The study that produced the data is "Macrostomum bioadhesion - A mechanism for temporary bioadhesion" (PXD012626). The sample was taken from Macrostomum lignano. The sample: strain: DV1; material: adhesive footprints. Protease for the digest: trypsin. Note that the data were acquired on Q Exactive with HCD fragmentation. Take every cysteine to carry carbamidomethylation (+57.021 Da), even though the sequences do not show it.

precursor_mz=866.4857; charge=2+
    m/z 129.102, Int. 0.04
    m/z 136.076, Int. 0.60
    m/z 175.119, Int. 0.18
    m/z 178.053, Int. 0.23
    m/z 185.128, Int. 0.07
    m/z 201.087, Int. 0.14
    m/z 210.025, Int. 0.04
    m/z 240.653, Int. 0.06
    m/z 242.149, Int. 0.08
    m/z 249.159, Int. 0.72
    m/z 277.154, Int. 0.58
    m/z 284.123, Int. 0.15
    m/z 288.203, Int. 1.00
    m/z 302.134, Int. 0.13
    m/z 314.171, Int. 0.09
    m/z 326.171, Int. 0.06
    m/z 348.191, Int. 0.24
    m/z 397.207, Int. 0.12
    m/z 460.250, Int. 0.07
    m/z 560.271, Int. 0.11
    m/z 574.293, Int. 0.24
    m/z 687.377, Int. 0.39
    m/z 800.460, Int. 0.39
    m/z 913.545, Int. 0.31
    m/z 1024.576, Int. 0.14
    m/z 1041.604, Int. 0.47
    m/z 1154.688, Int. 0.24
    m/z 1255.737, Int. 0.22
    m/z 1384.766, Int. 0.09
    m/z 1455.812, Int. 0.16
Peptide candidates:
1) YLAETIQLILNGDIR - 99%
PTMs: none
Mass error: +0.1 ppm
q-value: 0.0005
Measured neutral mass: 1730.957 Da
Order not fixed by the main ion series: Y1-L2, G12-D13
Peak assignments: 136.076 [Imm-Y] | 175.119 [y1] | 185.128 [int LA] | 201.087 [int AE] | 242.149 [int IQ] | 249.159 [a2] | 277.154 [b2] | 284.123 [int AET-H2O] | 288.203 [y2] | 302.134 [int AET] | 314.171 [int LAE] | 348.191 [b3] | 460.250 [y4] | 560.271 [b5-H2O] | 574.293 [y5] | 687.377 [y6] | 800.460 [y7] | 913.545 [y8] | 1024.576 [y9-NH3] | 1041.604 [y9] | 1154.688 [y10] | 1255.737 [y11] | 1384.766 [y12] | 1455.812 [y13]